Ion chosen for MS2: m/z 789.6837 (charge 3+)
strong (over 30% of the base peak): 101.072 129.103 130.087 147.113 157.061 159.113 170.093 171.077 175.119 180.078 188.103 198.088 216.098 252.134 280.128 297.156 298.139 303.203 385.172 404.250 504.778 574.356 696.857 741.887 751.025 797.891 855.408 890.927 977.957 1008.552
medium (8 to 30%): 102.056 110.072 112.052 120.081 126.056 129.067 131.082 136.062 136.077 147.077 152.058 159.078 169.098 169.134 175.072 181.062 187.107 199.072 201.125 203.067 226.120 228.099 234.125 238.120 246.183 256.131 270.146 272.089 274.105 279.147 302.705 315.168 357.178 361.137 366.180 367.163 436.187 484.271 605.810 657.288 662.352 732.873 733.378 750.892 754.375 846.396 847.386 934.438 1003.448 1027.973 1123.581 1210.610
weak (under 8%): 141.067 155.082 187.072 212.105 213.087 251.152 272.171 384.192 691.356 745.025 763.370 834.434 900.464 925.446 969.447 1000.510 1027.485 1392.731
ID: QSVSSADSDS[Phospho]LSDYRDGLTGVK
P(correct): 0.95
Mods: phosphorylation on S10; Molecular formula: C93H152N27O43P; Mass error: +0.8 ppm; Matched intensity: 62%; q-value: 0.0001
Annotation:
mz,ion
147.113,y(1)
246.183,y(2)
303.203,y(3)
404.250,y(4)
574.356,y(6)
1008.552,y(9)
504.778,y(9)^2
1123.581,y(10)
1210.610,y(11)
605.810,y(11)^2
662.352,y(12)^2
216.098,b(2)
315.168,b(3)
129.103,y(1)-H2O
130.087,y(1)-NH3
1392.731,y(13)-H3PO4
696.857,y(13)-H3PO4^2
754.375,y(14)-H3PO4^2
797.891,y(15)-H3PO4^2
855.408,y(16)-H3PO4^2
890.927,y(17)-H3PO4^2
934.438,y(18)-H3PO4^2
977.957,y(19)-H3PO4^2
1027.485,y(20)-H3PO4^2
198.088,b(2)-H2O
199.072,b(2)-NH3
297.156,b(3)-H2O
298.139,b(3)-NH3
384.192,b(4)-H2O
385.172,b(4)-NH3
657.288,b(7)-H2O
101.072,a(1)
188.103,a(2)
131.082,internal SA-CO
141.067,internal SA-H2O
147.077,internal SS-CO
157.061,internal SS-H2O
159.078,internal SA
159.113,internal SV-CO
169.098,internal SV-H2O
175.072,internal SS
187.072,internal AD
187.107,internal SV
201.125,internal LS
203.067,internal DS
274.105,internal SAD
361.137,internal SSAD
136.077,imm(Y)

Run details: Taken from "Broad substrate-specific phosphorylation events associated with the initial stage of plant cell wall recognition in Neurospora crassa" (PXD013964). Biological source: Neurospora crassa. Recorded for this sample: strain: FGSC 2489; genotype: wild type; medium: Vogel's salts, pre-grown on 2% sucrose; treatment: D-glucose; dose: 2 mM; time: 2 minute; extract: IMAC phosphopeptide enrichment. The peptides come from proteins digested with trypsin. Measurements were performed with Q Exactive as the instrument.